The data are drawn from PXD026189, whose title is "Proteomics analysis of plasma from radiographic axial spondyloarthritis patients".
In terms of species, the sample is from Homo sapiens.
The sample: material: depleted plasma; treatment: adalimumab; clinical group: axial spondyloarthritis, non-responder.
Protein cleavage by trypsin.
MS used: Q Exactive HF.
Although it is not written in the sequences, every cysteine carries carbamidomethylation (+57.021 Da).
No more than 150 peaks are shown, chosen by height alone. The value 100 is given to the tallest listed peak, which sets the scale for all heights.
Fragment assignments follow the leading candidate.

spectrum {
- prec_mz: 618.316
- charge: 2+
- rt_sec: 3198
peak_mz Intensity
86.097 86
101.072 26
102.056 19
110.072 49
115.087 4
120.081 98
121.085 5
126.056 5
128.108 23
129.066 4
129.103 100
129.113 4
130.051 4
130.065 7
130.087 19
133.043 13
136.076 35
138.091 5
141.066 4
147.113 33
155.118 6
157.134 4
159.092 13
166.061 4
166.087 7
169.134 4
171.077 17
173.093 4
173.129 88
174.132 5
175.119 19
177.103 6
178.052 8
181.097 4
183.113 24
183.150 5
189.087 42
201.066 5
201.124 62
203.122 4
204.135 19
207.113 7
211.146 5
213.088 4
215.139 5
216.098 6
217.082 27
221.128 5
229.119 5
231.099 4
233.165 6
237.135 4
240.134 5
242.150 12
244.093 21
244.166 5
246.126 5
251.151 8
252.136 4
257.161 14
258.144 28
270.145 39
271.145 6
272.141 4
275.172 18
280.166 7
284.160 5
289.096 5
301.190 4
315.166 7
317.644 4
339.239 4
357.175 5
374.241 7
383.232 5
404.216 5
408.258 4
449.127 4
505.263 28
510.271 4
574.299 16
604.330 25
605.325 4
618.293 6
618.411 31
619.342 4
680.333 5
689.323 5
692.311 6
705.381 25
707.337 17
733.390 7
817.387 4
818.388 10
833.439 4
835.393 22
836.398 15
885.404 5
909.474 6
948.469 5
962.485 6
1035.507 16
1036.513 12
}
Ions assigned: 129.103 [y1-H2O] | 173.129 [a2] | 86.097 [L/I immonium] | 201.124 [b2] | 270.145 [b3-H2O] | 147.113 [y1] | 258.144 [y2-NH3] | 101.072 [Q immonium] | 183.113 [b2-H2O] | 835.393 [y6] | 130.087 [y1-NH3] | 275.172 [y2] | 707.337 [y5] | 574.299 [y4-H2O] | 1035.507 [y8] | 836.398 [y6 iso1] | 257.161 [y2-H2O] | 159.092 [W immonium] | 1036.513 [y8 iso1] | 374.241 [y3] | 689.323 [y5-H2O] | 174.132 [a2 iso1] | 948.469 [y7] | 383.232 [b4-H2O] | 357.175 [int. IQD] | 817.387 [y6-H2O]
Suggested sequence: VTSIQDW(diox)VQK, fairly confident
Mods: dioxidation on W7
Formula: C54H86N14O19
Cleavages seen: 7 of 9
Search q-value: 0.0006
Source protein: Haptoglobin (HP, P00738)